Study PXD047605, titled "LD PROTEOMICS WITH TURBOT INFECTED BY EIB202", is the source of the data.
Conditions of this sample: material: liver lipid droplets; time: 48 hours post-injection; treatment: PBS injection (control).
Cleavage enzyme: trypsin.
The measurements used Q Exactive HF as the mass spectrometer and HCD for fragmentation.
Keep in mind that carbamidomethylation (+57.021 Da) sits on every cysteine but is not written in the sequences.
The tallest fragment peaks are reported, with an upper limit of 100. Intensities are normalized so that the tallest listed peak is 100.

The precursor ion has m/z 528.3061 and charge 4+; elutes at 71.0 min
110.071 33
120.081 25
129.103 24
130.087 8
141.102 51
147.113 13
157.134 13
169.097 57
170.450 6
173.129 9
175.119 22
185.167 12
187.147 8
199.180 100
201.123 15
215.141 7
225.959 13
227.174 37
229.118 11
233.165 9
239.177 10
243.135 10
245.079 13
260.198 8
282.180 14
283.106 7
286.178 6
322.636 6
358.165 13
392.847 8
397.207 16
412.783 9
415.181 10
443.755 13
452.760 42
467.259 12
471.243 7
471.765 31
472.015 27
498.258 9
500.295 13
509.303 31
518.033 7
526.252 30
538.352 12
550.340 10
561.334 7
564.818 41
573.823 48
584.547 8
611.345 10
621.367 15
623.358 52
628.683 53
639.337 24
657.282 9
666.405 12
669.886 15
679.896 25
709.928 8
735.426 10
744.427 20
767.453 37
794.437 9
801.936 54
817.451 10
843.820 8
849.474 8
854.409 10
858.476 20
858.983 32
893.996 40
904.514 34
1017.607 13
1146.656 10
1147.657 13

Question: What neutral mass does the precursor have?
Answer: M = (m/z − 1.00728) × 4 = 2109.195 Da.

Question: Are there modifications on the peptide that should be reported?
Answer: No.

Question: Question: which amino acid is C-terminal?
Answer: Arginine (R).

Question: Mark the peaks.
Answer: 175.119 y_1 +R | 538.352 y_4 +HLL | 666.405 y_5 +Q | 767.453 y_6 +T | 904.514 y_7 +H | 452.760 y_7(2+) | 1017.607 y_8 +L | 509.303 y_8(2+) | 573.823 y_9(2+) +E | 623.358 y_10(2+) +V | 679.896 y_11(2+) +L | 744.427 y_12(2+) +E | 801.936 y_13(2+) +D | 858.476 y_14(2+) +L | 893.996 y_15(2+) +A | 628.683 y_16(3+) +P | 471.765 y_16(4+) | 227.174 b_2 +LL | 443.755 y_7-H2O(2+) | 500.295 y_8-H2O(2+) | 564.818 y_9-H2O(2+) | 849.474 y_14-H2O(2+) | 199.180 a_2 | 141.102 internal PA-CO | 169.097 internal PA | 201.123 internal LD-CO | 215.141 internal EL-CO | 229.118 internal LD | 243.135 internal EL | 245.079 internal DE | 282.180 internal LPA | 397.207 internal PALD | 471.243 internal LDEL | 526.252 internal PALDE | 639.337 internal PALDEL | 110.071 imm H | 472.015 y_16(4+) M+1 | 858.983 y_14(2+) M+1

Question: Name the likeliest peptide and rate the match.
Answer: LLPALDELVELHTQHLLR
Match confidence: firm, 99%